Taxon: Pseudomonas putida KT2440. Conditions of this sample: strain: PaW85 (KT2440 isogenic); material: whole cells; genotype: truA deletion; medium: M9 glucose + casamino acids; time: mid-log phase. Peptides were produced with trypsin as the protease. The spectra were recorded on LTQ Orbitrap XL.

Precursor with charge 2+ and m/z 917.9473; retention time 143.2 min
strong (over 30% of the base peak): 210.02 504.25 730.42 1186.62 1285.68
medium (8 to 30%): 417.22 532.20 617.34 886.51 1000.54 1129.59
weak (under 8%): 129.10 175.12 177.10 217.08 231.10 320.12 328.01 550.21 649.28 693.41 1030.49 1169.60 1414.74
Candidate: GFDTEVGENGVLLSGGQR
Confidence: 0.99
Other possibilities: none
Molecular formula: C77H123N23O29; Bonds covered: 12 of 17; From protein: ATP-dependent lipid A-core flippase (msbA, Q88D92); Position in protein: 482-499; Species: Pseudomonas putida; Stretches of unproven order: G1-D3, G10-V11, G15-Q17
What each peak is:
1186.62 → y12
504.25 → y5
1285.68 → y13
730.42 → y7
617.34 → y6
886.51 → y9
1000.54 → y10
417.22 → y4
1129.59 → y11
532.20 → b5-H2O
175.12 → y1
1414.74 → y14
320.12 → b3
177.10 → a2
1169.60 → y12-NH3
217.08 → int(DT)
231.10 → int(TE)
649.28 → b6
550.21 → b5